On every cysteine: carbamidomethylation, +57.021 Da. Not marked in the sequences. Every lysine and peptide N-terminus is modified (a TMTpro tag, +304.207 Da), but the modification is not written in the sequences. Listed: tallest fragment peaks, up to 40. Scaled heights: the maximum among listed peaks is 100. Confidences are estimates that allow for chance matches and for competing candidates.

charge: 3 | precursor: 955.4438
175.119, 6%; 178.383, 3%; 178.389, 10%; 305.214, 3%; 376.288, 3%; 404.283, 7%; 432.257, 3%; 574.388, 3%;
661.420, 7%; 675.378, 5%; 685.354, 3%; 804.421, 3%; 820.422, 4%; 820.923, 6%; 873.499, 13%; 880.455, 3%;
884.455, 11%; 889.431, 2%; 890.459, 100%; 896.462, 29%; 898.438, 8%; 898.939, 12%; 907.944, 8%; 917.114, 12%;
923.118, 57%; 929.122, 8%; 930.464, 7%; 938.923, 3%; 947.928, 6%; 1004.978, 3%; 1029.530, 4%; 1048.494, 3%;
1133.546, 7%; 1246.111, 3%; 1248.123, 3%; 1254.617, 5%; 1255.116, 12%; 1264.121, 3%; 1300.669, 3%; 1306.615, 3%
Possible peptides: {"VGLSPDSPAGDRNS[+79.9663]VGS[+79.9663]EGSVGSIR": "toss-up", "VGLSPDS[+79.9663]PAGDRNSVGS[+79.9663]EGSVGSIR": "toss-up"}
Localization is not certain.
Protein match: Caskin-2 (Caskin2, Q8VHK1)
Protein positions: 390-414
Taxon: Mus musculus
Labelled peaks (first sequence):
175.119, 6% y1; 178.383, 3% n/a; 178.389, 10% n/a; 305.214, 3% tag ion; 376.288, 3% a1; 404.283, 7% b1; 432.257, 3% y4; 574.388, 3% b3;
661.420, 7% b4; 675.378, 5% y7; 685.354, 3% n/a; 804.421, 3% y8; 820.422, 4% b14-H3PO4(2+); 820.923, 6% b14-H3PO4(2+) 13C; 873.499, 13% b6; 880.455, 3% n/a;
884.455, 11% n/a; 889.431, 2% n/a; 890.459, 100% n/a; 896.462, 29% n/a; 898.438, 8% n/a; 898.939, 12% n/a; 907.944, 8% n/a; 917.114, 12% n/a;
923.118, 57% n/a; 929.122, 8% n/a; 930.464, 7% y10-H3PO4; 938.923, 3% n/a; 947.928, 6% n/a; 1004.978, 3% n/a; 1029.530, 4% y11-H3PO4; 1048.494, 3% n/a;
1133.546, 7% n/a; 1246.111, 3% n/a; 1248.123, 3% n/a; 1254.617, 5% n/a; 1255.116, 12% n/a; 1264.121, 3% n/a; 1300.669, 3% b11; 1306.615, 3% n/a

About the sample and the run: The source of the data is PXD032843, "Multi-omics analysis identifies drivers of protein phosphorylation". The sample was prepared from Mus musculus. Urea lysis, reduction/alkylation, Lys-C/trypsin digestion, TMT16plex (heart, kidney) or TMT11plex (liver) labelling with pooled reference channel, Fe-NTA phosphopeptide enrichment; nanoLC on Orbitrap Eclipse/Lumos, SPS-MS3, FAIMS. The enzyme used for digestion was trypsin. These are HCD spectra.